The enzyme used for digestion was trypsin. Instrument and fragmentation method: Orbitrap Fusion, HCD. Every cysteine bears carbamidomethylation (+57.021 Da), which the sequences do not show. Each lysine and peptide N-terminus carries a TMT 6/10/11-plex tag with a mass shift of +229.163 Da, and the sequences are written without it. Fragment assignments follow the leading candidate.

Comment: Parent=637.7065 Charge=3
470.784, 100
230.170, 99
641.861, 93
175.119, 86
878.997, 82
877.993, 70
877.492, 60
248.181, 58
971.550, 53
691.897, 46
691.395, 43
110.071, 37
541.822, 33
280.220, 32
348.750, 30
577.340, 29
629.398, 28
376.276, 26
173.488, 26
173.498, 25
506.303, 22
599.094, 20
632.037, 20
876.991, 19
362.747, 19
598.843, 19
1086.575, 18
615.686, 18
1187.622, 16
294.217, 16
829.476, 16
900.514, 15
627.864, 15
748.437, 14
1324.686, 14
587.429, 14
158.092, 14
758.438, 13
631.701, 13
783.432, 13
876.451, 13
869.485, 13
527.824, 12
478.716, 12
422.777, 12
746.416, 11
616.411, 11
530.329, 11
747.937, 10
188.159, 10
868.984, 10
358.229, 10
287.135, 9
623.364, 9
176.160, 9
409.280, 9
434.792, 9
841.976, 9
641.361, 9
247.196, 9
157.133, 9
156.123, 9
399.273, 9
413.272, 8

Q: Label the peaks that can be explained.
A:
175.119	y1 +R
530.329	y4 +LLE
629.398	y5 +V
758.438	y6 +E
829.476	y7 +A
900.514	y8 +A
971.550	y9 +A
1086.575	y10 +D
1187.622	y11 +T
1324.686	y12 +H
587.429	b1 +K
294.217	b1 2+
362.747	b2 2+ +H
413.272	b3 2+ +T
470.784	b4 2+ +D
506.303	b5 2+ +A
541.822	b6 2+ +A
577.340	b7 2+ +A
641.861	b8 2+ +E
691.395	b9 2+ +V
747.937	b10 2+ +L
158.092	y1-NH3
287.135	y2-NH3
631.701	precursor-H2O 3+
632.037	precursor-NH3 3+
110.071	H immonium
230.170	whole tag
691.897	b9 2+ M+1
748.437	b10 2+ M+1

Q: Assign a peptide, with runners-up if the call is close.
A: KHTDAAAEVLLER, high, 99%

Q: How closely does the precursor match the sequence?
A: Calculation gives m/z 637.7070, hence an error of -0.8 ppm.

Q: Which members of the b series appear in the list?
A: b1, b2, b3, b4, b5, b6, b7, b8, b9 and b10.

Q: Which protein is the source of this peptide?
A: 3-hydroxyisobutyryl-CoA hydrolase (HIBCH, A0A287BBF3), residues 30 to 42.